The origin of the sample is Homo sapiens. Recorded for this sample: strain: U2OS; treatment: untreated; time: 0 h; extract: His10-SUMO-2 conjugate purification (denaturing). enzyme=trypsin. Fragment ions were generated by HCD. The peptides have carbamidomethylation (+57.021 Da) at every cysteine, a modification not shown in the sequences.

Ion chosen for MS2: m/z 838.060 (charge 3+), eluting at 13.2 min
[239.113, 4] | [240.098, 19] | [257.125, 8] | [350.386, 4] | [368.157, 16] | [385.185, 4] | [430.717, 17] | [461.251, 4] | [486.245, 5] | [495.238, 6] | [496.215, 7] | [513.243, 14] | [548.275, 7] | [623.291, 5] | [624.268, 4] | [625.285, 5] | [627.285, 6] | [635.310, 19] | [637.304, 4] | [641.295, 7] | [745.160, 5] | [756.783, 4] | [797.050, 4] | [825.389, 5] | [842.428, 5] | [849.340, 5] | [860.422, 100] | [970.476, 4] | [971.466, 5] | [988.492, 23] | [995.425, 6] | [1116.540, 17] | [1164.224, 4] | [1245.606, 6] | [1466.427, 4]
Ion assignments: y_4+ (461.251) | y_5+ (548.275) | y_6+ (635.310) | y_8+ (860.422) | y_8++ (430.717) | y_9+ (988.492) | y_10+ (1116.540) | b_2+ (257.125) | b_3+ (385.185) | b_4+ (513.243) | b_5+ (641.295) | y_9-H2O+ (970.476) | y_9-NH3+ (971.466) | b_2-H2O+ (239.113) | b_2-NH3+ (240.098) | b_3-NH3+ (368.157) | b_4-H2O+ (495.238) | b_4-NH3+ (496.215) | b_5-H2O+ (623.291) | b_5-NH3+ (624.268)
Candidate: QQQQQQQQNQQQQPQSSQGTR via the M+1 peak
Posterior probability: 75%